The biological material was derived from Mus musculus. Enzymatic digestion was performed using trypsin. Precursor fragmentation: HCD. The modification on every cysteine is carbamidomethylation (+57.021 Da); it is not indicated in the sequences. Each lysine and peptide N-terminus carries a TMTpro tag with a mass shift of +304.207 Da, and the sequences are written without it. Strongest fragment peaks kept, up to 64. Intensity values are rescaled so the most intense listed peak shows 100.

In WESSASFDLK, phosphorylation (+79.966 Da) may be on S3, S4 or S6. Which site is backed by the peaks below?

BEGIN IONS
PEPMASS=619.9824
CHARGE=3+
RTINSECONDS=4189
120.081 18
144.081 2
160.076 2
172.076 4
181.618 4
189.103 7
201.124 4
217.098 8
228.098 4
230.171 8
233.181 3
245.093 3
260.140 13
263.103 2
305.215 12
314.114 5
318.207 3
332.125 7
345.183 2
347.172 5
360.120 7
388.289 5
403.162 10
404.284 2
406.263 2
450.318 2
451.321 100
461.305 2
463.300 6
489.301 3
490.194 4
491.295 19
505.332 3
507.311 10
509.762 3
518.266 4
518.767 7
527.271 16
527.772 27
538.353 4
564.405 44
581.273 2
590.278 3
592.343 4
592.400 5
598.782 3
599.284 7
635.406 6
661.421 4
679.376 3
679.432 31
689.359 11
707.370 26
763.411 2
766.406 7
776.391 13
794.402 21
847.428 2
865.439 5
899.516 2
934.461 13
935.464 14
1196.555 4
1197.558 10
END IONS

The fragment evidence, b4 at 794.402 and b5 at 865.439, agrees with S6 but not with S4. b3 at 707.370, b4 at 794.402 and b5 at 865.439 can be matched with the modification on S6, but not with it on S3. It sits on S6: WESSAS[Phospho]FDLK.

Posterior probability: 99%
Annotation: 120.081 = immonium F; 263.103 = internal FD; 305.215 = cleaved tag; 451.321 = y1; 463.300 = a1; 491.295 = b1; 564.405 = y2; 592.343 = a2; 661.421 = y3-H2O; 679.376 = a3; 679.432 = y3; 689.359 = b3-H2O; 707.370 = b3; 766.406 = a4; 776.391 = b4-H2O; 794.402 = b4; 847.428 = b5-H2O; 865.439 = b5; 934.461 = b6-H3PO4; 935.464 = b6-H3PO4 13C; 1196.555 = b8-H3PO4